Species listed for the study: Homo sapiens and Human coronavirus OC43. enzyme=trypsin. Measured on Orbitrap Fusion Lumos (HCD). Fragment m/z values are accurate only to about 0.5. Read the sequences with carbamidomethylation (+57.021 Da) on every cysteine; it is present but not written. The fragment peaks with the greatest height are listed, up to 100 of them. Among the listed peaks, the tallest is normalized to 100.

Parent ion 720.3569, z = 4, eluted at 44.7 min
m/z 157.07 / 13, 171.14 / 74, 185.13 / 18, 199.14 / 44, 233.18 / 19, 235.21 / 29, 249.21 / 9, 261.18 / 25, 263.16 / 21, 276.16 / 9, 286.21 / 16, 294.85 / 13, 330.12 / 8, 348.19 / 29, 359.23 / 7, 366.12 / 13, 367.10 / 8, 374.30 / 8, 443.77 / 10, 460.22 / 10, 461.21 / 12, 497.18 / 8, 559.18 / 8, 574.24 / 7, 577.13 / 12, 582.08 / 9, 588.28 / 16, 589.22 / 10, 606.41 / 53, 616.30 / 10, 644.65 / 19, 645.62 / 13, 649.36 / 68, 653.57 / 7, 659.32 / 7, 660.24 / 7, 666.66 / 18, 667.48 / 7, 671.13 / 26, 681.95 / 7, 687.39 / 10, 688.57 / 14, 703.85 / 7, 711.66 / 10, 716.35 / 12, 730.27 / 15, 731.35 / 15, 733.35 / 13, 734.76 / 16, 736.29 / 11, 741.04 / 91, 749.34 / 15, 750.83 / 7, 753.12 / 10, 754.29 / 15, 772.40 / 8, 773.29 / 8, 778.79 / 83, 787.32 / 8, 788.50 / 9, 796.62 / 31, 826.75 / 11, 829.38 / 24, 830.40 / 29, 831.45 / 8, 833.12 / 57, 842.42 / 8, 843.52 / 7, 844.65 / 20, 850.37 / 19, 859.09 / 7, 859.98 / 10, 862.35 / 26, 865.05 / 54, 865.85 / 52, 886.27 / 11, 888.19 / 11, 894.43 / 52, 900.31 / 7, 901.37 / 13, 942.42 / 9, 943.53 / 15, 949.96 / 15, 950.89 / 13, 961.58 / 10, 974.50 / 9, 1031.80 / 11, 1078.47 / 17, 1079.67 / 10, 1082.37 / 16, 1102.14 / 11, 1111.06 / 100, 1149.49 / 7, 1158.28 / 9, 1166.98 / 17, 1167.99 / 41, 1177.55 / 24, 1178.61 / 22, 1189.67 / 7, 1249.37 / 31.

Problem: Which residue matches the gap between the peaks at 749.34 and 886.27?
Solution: Spacing 136.93 -> histidine (H), residue mass 137.06.

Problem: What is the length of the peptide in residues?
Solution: Residue count: 26.

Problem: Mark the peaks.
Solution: 741.04 -> y20+++; 778.79 -> y21+++; 171.14 -> a2; 833.12 -> y22+++; 865.05 -> y15++; 894.43 -> y24+++; 199.14 -> b2; 796.62 -> y14++; 1166.98 -> y21++; 286.21 -> b3; 1082.37 -> y19++; 749.34 -> y6; 949.96 -> y17++; 716.35 -> b7; 1031.80 -> y18++; 886.27 -> y7; 443.77 -> y7++; 753.12 -> y13++; 276.16 -> y2; 659.32 -> b6

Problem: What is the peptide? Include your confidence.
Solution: VVSPYLGTYGLHSSEGPFTHSCILEK (near certain)

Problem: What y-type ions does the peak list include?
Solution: y2, y6, y7, y13, y14, y15, y17, y18, y19, y20, y21, y22 and y24.